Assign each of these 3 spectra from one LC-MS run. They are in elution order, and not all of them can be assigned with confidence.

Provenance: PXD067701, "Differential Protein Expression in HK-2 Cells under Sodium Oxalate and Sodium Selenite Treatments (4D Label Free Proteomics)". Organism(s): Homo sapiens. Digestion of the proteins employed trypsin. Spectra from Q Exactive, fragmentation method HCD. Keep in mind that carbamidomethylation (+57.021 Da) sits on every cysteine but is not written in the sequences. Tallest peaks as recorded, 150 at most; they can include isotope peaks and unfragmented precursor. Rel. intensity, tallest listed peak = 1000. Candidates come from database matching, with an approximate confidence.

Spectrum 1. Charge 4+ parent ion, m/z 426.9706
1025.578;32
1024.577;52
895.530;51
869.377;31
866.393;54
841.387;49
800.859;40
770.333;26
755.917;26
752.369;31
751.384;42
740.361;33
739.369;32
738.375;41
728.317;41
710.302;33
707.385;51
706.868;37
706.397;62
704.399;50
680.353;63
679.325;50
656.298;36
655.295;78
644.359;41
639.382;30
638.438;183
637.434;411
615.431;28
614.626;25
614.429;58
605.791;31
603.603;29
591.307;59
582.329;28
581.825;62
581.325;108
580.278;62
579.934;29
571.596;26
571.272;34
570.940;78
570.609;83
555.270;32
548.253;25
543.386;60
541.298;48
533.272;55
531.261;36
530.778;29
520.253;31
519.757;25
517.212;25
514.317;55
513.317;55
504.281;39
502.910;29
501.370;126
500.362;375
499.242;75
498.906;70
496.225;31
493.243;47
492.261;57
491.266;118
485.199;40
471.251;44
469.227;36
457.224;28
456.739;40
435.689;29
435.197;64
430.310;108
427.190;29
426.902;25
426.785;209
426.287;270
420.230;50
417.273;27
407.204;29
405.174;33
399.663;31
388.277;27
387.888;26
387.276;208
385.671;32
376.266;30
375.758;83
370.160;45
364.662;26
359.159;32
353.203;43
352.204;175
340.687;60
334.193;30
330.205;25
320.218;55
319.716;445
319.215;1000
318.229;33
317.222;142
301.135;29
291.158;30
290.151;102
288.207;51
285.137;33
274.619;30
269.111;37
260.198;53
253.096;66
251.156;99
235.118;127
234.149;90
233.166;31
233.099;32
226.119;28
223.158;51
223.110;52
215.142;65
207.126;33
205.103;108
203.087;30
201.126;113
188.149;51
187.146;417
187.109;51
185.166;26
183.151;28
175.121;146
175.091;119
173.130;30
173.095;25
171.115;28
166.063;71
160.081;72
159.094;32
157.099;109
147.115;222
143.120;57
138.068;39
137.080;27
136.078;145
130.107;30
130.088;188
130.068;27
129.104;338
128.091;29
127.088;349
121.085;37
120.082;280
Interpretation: IPHFTATADAFKDDR [90%]
Share of listed intensity explained: 11%
Ions assigned: 175.12 y(1) | 290.15 y(2) | 405.17 y(3) | 203.09 y(3)++ | 533.27 y(4) | 680.35 y(5) | 751.38 y(6) | 866.39 y(7) | 469.23 y(8)++ | 519.76 y(9)++ | 555.27 y(10)++ | 605.79 y(11)++ | 679.33 y(12)++ | 498.91 y(13)+++ | 531.26 y(14)+++ | 420.23 b(8)++ | 183.15 a(2) | 120.08 imm F | 121.09 imm F iso1 | 499.24 y(13)+++ iso1

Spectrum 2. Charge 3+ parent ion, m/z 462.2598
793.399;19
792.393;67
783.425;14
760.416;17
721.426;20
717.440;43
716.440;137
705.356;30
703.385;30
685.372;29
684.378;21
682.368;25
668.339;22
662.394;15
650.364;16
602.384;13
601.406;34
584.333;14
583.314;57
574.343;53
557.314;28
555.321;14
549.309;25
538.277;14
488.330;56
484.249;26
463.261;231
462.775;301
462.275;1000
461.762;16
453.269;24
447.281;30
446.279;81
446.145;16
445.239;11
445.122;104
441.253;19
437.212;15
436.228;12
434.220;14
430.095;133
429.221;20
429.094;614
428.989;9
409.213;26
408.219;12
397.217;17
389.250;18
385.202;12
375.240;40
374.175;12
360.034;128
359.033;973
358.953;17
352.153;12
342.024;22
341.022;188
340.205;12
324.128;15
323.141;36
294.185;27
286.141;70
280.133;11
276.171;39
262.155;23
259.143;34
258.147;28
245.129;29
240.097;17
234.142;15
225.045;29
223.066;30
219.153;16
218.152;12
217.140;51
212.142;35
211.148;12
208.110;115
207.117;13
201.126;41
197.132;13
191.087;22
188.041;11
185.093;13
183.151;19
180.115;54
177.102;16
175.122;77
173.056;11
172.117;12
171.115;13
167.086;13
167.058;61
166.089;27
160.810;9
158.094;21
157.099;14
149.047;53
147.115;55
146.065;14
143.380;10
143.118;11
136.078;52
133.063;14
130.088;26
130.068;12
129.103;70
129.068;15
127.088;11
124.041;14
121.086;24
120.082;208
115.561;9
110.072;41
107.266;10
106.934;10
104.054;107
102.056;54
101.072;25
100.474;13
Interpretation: SPLGEVVEQGITR [90%]
Share of listed intensity explained: 9%
Ions assigned: 175.12 y(1) | 276.17 y(2) | 389.25 y(3) | 446.28 y(4) | 574.34 y(5) | 703.39 y(6) | 185.09 b(2) | 484.25 b(5) | 583.31 b(6) | 158.09 y(1)-NH3 | 259.14 y(2)-NH3 | 557.31 y(5)-NH3 | 685.37 y(6)-H2O | 167.09 b(2)-H2O | 157.10 a(2) | 555.32 a(6) | 101.07 imm Q | 102.06 imm E | 447.28 y(4) iso1

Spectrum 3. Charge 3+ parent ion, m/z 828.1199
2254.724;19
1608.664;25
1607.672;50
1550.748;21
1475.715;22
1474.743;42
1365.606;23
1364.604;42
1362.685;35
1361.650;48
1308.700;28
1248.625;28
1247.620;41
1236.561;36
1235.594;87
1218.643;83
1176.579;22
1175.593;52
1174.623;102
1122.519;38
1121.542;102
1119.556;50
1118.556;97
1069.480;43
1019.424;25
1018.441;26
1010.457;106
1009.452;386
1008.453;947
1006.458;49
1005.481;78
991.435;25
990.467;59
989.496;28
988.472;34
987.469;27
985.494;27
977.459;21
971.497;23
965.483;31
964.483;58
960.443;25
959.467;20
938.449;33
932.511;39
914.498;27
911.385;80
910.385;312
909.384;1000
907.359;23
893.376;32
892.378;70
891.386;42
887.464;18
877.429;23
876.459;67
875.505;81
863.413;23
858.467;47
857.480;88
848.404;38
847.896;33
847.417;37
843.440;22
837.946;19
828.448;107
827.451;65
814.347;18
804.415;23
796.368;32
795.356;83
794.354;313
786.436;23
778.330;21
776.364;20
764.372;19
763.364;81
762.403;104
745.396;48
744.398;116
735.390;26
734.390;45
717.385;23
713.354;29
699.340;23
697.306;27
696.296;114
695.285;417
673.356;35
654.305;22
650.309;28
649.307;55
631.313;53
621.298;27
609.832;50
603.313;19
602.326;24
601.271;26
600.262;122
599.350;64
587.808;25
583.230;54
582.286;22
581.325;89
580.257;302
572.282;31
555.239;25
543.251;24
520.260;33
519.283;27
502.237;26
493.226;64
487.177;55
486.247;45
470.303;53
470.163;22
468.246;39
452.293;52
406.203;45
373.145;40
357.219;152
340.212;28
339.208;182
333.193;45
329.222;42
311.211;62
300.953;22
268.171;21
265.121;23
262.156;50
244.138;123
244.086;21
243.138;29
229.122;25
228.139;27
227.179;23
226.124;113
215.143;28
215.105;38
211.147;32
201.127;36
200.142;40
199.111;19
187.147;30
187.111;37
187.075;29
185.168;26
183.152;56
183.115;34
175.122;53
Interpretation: unassigned